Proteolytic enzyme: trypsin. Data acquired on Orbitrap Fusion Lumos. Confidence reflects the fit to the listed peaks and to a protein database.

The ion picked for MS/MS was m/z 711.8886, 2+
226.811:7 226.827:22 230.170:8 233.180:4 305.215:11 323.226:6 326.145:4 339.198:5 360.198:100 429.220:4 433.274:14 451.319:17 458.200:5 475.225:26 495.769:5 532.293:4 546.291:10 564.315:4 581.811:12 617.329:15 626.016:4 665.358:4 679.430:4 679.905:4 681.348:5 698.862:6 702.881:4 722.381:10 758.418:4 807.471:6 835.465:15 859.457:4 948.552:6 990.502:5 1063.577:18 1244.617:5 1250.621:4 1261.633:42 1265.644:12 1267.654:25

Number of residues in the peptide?
The peptide is 10 residues long.

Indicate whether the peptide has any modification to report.
Yes: a TMTpro tag on the N-terminus and deamidation on N7.

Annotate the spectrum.
ion	m/z
y3 +GQR	360.198
y4 +N[Deamidated]	475.225
y7 +GLL	758.418
y8 +T	859.457
y9 +M	990.502
b1 +[TMTpro]-Q	433.274
b2 +M	564.315
b3 +T	665.358
b4 +G	722.381
b5 +L	835.465
b6 +L	948.552
b7 +N[Deamidated]	1063.577
y4-NH3	458.200
a5	807.471
precursor-H2O 2+	702.881
tag ion	305.215

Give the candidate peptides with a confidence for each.
[TMTpro]-QMTGLLN[Deamidated]GQR (confidence 99%)

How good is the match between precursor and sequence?
The m/z calculates to 711.8883, so the error is +0.4 ppm.

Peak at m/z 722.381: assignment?
The peak at m/z 722.381 is the ion b4, which here means the first 4 residues (QMTG), charge 1+.

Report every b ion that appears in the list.
b1, b2, b3, b4, b5, b6 and b7.

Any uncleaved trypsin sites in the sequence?
Zero.